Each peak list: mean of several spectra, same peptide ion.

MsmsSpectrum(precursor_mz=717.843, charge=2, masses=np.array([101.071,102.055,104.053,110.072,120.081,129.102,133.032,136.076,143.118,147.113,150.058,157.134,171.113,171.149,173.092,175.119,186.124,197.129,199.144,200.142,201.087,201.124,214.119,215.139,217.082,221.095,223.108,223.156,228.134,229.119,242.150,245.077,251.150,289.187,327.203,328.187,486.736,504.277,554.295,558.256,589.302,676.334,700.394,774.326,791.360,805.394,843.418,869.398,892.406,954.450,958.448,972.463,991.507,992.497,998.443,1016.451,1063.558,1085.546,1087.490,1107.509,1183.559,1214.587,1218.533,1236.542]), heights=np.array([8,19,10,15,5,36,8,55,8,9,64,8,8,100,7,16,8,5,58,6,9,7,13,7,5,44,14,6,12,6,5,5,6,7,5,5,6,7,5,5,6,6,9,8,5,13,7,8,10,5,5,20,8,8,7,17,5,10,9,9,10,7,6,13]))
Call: VVEDGKQSELEAM, probability 99%
Modified residues: none | Elemental formula: C59H99N15O24S | Intensity explained: 52% | Source protein: Phosphoenolpyruvate carboxylase (ppc, P00864)
Annotated peaks: 171.149 (a2) | 150.058 (y1) | 199.144 (b2) | 221.095 (y2) | 972.463 (b9) | 102.055 (Imm-E) | 1236.542 (y11) | 1085.546 (b10) | 104.053 (Imm-M) | 201.087 (internal-EA) | 1107.509 (y10) | 186.124 (internal-GK) | 101.071 (Imm-Q) | 173.092 (internal-EA-CO) | 1214.587 (b11) | 201.124 (internal-VE-CO) | 843.418 (b8) | 486.736 (b9++) | 1218.533 (y11-H2O) | 229.119 (internal-VE) | 328.187 (b3) | 217.082 (internal-SE) | 245.077 (internal-ED) | 954.450 (b9-H2O)

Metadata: The biological source of the sample is Escherichia coli. For these spectra the fragmentation method was HCD.